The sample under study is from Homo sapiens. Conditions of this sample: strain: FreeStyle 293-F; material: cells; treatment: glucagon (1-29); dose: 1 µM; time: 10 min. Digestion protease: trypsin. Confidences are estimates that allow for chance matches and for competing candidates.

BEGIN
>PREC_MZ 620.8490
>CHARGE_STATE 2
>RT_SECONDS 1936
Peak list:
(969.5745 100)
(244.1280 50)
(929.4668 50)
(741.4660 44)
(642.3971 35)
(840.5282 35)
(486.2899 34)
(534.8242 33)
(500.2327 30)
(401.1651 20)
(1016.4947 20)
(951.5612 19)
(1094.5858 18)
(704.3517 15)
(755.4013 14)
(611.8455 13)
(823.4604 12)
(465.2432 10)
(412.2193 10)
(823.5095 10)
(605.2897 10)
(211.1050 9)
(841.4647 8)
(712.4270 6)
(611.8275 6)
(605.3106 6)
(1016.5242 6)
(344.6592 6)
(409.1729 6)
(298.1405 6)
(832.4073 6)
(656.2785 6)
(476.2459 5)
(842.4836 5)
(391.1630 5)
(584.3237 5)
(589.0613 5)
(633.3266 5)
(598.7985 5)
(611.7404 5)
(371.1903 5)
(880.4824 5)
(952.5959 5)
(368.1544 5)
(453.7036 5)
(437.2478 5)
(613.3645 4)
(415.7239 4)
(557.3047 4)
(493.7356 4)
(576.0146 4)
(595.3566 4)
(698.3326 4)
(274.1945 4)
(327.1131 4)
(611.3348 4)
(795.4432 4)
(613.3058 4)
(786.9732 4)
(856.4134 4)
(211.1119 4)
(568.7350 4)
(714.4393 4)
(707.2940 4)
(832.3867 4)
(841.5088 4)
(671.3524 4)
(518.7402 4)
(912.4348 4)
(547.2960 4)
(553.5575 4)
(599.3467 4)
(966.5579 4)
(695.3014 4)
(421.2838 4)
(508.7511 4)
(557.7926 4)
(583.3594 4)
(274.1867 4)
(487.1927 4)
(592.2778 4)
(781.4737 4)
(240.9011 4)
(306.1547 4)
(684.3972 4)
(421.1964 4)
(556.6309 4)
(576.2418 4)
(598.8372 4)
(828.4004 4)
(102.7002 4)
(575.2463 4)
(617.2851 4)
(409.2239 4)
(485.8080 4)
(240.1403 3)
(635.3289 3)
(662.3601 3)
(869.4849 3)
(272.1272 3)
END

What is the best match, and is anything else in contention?
(cam)-DVEVVRPLEK
Reliability: highly likely
Close rivals: none close

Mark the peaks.
  244.1280 a2
  272.1272 b2
  401.1651 b3
  486.2899 y4
  500.2327 b4
  534.8242 y9++
  611.8455 p-H2O++
  642.3971 y5
  741.4660 y6
  755.4013 b6
  823.5095 y7-NH3
  840.5282 y7
  951.5612 y8-H2O
  969.5745 y8
  1094.5858 b9

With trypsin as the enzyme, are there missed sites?
Zero missed sites.

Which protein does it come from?
Nestin (NES, P48681), residues 599 to 608.

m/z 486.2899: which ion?
At m/z 486.2899: y4, corresponding to the last 4 residues (PLEK), charge 1+.